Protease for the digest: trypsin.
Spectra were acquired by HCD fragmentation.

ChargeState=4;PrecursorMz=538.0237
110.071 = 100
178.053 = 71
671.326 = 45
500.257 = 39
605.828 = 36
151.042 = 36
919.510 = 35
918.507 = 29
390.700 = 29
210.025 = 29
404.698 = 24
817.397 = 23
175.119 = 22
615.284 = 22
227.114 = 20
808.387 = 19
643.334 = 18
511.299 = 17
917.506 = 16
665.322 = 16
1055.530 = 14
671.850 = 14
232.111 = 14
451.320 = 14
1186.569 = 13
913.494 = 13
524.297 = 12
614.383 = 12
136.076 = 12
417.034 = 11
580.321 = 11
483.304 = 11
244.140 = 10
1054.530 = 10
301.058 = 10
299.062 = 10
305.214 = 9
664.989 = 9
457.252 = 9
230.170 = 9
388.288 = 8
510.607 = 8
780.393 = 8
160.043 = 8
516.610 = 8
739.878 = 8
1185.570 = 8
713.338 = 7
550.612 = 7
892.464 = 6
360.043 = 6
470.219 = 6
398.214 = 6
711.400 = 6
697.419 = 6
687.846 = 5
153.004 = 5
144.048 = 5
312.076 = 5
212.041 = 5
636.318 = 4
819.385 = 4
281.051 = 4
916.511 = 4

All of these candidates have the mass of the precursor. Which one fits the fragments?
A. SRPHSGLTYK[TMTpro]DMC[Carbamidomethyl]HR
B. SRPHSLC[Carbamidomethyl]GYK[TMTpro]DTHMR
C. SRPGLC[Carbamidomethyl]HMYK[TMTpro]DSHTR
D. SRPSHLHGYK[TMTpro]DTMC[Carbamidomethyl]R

C - SRPGLC[Carbamidomethyl]HMYK[TMTpro]DSHTR. The counts of b and y ions that match are 3 for A, 2 for B, 14 for C and 2 for D.

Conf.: 0.99
Fragment matches: H immonium at 110.07 | Y immonium at 136.08 | y1 at 175.12 | b2-NH3 at 227.11 | b2 at 244.14 | intact tag at 305.21 | b4 at 398.21 | b7 2+ at 404.70 | b8 2+ at 470.22 | a5 at 483.30 | y4 at 500.26 | b5 at 511.30 | y6 2+ at 524.30 | b11 3+ at 550.61 | y7 2+ at 605.83 | y5 at 615.28 | a6 at 643.33 | b6 at 671.33 | internal YK[TMTpro]D at 711.40 | y9 2+ at 739.88 | a7 at 780.39 | b7 at 808.39